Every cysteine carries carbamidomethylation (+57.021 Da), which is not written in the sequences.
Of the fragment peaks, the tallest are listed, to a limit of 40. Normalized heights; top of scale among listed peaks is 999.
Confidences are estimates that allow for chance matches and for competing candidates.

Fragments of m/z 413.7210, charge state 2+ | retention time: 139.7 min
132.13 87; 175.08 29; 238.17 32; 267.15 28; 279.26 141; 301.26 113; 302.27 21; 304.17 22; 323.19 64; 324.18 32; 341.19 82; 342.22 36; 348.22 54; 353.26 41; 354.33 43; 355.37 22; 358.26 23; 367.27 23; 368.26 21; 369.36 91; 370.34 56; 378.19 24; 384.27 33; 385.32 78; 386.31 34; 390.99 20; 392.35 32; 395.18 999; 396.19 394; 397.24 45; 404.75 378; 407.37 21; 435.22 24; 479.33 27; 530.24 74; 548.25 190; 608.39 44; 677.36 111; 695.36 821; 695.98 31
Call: AFESLFI (probable, 95%)
Modifications: none | Molecular formula: C41H59N7O11 | Calculated mass: 825.4273 Da | Error: +0.2 ppm | Bond coverage: 5 of 6 | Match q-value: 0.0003 | Precursor neutral mass: 825.427 Da | Stretches of unproven order: A1-F2
Annotation: 132.13 (y1); 279.26 (y2); 392.35 (y3); 479.33 (y4); 608.39 (y5); 348.22 (b3); 435.22 (b4); 548.25 (b5); 695.36 (b6); 530.24 (b5-H2O); 677.36 (b6-H2O); 404.75 (p-H2O(2+))

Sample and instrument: The sample comes from Magallana gigas. Conditions of this sample: material: gill mitochondria; extract: phosphoprotein-enriched mitochondrial proteins. Proteins were cut into peptides with trypsin. Dissociation method: CID. Fragment tolerance: 0.5 m/z.